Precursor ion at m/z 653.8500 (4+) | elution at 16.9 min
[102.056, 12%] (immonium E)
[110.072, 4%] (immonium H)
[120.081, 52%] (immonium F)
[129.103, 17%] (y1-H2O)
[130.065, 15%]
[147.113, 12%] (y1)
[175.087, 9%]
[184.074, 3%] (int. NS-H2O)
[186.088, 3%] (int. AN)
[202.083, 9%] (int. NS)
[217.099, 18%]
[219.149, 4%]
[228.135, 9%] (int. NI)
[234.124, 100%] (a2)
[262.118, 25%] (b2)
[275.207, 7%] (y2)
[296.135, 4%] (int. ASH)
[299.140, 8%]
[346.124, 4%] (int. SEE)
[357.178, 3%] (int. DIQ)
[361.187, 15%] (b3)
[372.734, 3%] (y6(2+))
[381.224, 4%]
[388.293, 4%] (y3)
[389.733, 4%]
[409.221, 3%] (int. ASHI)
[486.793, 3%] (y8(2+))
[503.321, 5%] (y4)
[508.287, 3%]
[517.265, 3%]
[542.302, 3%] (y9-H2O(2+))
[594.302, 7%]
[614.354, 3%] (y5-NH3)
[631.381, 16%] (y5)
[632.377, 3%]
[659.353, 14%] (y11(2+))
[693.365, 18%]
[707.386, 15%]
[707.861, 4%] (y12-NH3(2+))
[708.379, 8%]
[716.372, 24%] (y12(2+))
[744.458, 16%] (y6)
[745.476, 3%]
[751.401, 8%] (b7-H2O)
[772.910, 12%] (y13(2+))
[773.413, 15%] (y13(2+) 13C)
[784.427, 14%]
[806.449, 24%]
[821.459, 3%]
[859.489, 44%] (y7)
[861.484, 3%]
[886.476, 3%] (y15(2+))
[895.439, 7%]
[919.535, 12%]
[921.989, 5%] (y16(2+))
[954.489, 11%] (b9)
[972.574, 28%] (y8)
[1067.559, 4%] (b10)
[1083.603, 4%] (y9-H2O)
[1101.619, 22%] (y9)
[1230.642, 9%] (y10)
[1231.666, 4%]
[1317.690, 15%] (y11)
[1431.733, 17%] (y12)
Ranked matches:
#1 NFVASHIANILNSEELDIQDLKK picked at isotope +1, 90%
Monoisotopic mass: 2610.3653 Da; Cleavages seen: 18 of 22; Measured neutral mass: 2611.371 Da (M+1 peak); Residues the ladder does not order: N1-F2, A4-I7

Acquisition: The sample is from Homo sapiens. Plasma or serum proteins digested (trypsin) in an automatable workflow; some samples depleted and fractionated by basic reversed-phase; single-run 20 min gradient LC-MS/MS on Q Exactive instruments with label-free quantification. The proteins were cleaved with trypsin. The experiment used HCD for fragmentation.